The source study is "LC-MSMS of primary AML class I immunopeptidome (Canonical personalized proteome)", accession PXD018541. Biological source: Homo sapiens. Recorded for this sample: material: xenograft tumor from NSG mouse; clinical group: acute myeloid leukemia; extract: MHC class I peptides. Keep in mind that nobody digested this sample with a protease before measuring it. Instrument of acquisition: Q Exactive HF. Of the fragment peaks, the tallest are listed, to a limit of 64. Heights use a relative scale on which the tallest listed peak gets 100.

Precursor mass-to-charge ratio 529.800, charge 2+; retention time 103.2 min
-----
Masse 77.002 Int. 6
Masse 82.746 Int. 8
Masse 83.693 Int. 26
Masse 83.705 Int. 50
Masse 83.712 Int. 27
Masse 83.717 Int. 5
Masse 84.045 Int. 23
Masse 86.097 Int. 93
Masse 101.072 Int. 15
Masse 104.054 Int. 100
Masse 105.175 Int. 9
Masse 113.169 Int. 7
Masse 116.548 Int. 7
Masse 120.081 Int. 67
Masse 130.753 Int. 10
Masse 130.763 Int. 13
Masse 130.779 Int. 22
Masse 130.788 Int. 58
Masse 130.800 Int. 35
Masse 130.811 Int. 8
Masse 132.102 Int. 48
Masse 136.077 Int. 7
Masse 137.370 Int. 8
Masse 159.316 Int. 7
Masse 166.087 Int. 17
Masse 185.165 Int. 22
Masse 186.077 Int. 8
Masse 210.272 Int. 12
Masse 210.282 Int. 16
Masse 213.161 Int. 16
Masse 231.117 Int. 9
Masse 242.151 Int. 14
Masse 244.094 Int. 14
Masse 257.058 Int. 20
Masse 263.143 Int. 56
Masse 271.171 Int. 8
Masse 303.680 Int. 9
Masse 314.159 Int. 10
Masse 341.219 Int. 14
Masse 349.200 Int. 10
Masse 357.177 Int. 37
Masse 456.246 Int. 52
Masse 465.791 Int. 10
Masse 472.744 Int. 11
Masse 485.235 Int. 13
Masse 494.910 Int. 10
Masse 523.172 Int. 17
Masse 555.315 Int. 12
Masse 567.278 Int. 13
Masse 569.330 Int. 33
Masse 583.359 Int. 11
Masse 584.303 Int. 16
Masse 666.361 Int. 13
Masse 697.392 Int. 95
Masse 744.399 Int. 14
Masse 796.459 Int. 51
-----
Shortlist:
1. VLQDIQVML 99%
PTMs: none | Elemental formula: C47H83N11O14S | Cleavages seen: 7 of 8 | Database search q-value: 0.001 | Protein's organism: Homo sapiens | Precursor neutral mass: 1057.585 Da | Stretches of unproven order: V1-L2
Peak identities: immonium Q-NH3 84.045, immonium L/I 86.097, immonium Q 101.072, immonium M 104.054, y(1) 132.102, a(2) 185.165, b(2) 213.161, internal-VM 231.117, internal-LQ 242.151, internal-QD 244.094, y(2) 263.143, b(3) 341.219, internal-LQD 357.177, b(4) 456.246, internal-QDIQ 485.235, b(5) 569.330, b(6) 697.392, b(7) 796.459